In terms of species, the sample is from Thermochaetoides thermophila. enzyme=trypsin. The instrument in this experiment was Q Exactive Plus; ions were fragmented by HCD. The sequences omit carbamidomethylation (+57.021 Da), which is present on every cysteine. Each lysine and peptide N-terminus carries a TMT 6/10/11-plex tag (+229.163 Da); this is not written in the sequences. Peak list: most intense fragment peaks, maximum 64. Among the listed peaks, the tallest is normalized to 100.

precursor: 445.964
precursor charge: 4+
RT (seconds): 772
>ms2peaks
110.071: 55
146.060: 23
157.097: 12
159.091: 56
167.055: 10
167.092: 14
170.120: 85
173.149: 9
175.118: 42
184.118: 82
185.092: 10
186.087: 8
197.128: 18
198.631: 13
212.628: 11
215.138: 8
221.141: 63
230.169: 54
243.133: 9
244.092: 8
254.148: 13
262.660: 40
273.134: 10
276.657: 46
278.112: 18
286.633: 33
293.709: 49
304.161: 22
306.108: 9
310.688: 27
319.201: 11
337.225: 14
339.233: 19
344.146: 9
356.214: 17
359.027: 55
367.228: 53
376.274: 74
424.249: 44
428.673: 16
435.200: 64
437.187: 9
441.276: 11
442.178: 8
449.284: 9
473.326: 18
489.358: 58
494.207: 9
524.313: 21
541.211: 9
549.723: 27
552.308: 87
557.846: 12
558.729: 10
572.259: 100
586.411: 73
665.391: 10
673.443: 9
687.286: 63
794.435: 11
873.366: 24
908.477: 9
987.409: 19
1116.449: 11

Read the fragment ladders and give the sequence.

For precursor m/z 445.964 and charge 4+: neutral mass 1779.827 Da.

y series (read from the C-terminus; start 19.018, water plus a proton):
y1 175.118: +156.100 = R
y2 304.161: +129.043 = E
y3 435.200: +131.039 = M
y4 572.259: +137.059 = H
y5 687.286: +115.027 = D
y6 873.366: +186.080 = W
y7 987.409: +114.043 = N
y8 1116.449: +129.040 = E
From the end of the y ladder to the whole peptide (MH+): 664.39 = residues not identified by this step

The b series goes from the N-terminus, and its starting value is a proton (1.007):
b1 367.228: +366.221 = H with the terminal +229.16
b2 424.249: +57.021 = G
b3 552.308: +128.059 = Q
b4 665.391: +113.083 = L/I
b5 794.435: +129.044 = E
b6 908.477: +114.042 = N

The peptide in the match is HGQIENWDHMER, at 1779.831 Da by calculation. Note that the steps do not separate L from I.

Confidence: 0.99
Interpreted peaks:
immonium H: 110.071
immonium W: 159.091
y1: 175.118
b1^2+: 184.118
GQ internal: 186.087
b2^2+: 212.628
IE-28 internal: 215.138
whole tag: 230.169
IE internal: 243.133
EN internal: 244.092
b3^2+: 276.657
y4^2+: 286.633
y2: 304.161
a1: 339.233
y5^2+: 344.146
b1: 367.228
b2: 424.249
y6-17^2+: 428.673
y3: 435.200
y6^2+: 437.187
y7^2+: 494.207
a3: 524.313
y8-18^2+: 549.723
b3: 552.308
y8^2+: 558.729
y4: 572.259
b4: 665.391
y5: 687.286
b5: 794.435
y6: 873.366
b6: 908.477
y7: 987.409
y8: 1116.449